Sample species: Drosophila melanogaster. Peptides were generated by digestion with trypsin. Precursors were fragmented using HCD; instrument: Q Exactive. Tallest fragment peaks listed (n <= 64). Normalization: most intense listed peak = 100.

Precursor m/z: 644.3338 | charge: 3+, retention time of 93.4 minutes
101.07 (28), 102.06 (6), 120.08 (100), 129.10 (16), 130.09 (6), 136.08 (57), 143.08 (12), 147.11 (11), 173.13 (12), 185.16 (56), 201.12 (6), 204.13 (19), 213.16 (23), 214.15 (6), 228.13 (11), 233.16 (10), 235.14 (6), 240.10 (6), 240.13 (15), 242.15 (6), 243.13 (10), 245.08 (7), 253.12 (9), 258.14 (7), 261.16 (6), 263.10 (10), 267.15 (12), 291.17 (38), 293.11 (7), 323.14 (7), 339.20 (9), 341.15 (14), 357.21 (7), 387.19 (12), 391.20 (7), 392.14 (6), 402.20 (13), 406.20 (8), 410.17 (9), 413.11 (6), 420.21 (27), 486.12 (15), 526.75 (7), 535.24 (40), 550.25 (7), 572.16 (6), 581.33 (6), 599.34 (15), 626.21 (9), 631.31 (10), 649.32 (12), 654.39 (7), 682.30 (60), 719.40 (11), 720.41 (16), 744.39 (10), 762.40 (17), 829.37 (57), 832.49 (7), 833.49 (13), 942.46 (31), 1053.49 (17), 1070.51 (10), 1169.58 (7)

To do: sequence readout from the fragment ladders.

The precursor has m/z 644.3338 and charge 3+, which gives a neutral mass of 1929.980 Da.

y-ion series, C-terminus onward, starting at 19.018 (water plus a proton):
y1 147.11: +128.09 = K
y2 204.13: +57.02 = G
y3 291.17: +87.04 = S
y4 420.21: +129.04 = E
y5 535.24: +115.03 = D
y6 682.30: +147.06 = F
y7 829.37: +147.07 = F
y8 942.46: +113.09 = L/I
y9 1070.51: +128.05 = Q
y10 1169.58: +99.07 = V
Last y -> MH+ (whole peptide): 761.41 = an unassigned stretch

b fragments, read from the N-terminus, starting with one proton (1.007):
b2 213.16: +212.15 = possibly L/I + V
b4 357.21: +144.05 = possibly G + S
b6 599.34: +242.13 = possibly E + L/I, or K + N
b7 762.40: +163.06 = Y

Together the steps give (212.15 Da)(144.05 Da)(242.13 Da)YVQLFFDESGK, with each open stretch written as its mass. Mass does not tell L from I, so L stands for either.

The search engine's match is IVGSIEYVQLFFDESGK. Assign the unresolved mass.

212.15 Da is IV, whose residues add up to 212.152.
144.05 Da is GS, whose residues add up to 144.053.
242.13 Da is IE, whose residues add up to 242.127.
Its calculated mass is 1929.972 Da, and the precursor gives 1929.980.

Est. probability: 0.99
Peak assignments: 120.08 (F immonium); 682.30 (y6); 136.08 (Y immonium); 829.37 (y7); 185.16 (a2); 535.24 (y5); 291.17 (y3); 942.46 (y8); 101.07 (Q immonium); 420.21 (y4); 213.16 (b2); 204.13 (y2); 762.40 (b7); 1053.49 (y9-NH3); 129.10 (y1-H2O); 240.13 (int(GSI-H2O)); 599.34 (b6); 402.20 (y4-H2O); 173.13 (int(SI-CO)); 387.19 (int(GSIE)); 228.13 (int(VQ)); 147.11 (y1); 1070.51 (y9); 243.13 (int(IE)); 263.10 (int(FD)); 233.16 (int(LF-CO)); 744.39 (b7-H2O); 410.17 (int(FFD)); 339.20 (b4-H2O); 406.20 (int(IEY)); 293.11 (int(EY)); 391.20 (int(YVQ)); 1169.58 (y10); 526.75 (y9-H2O 2+); 245.08 (int(DE)); 258.14 (int(GSI)); 357.21 (b4); 102.06 (E immonium); 581.33 (b6-H2O); 242.15 (int(QL)); 214.15 (int(QL-CO)); 261.16 (int(LF)); 201.12 (int(SI)); 392.14 (int(FDE)); 130.09 (y1-NH3)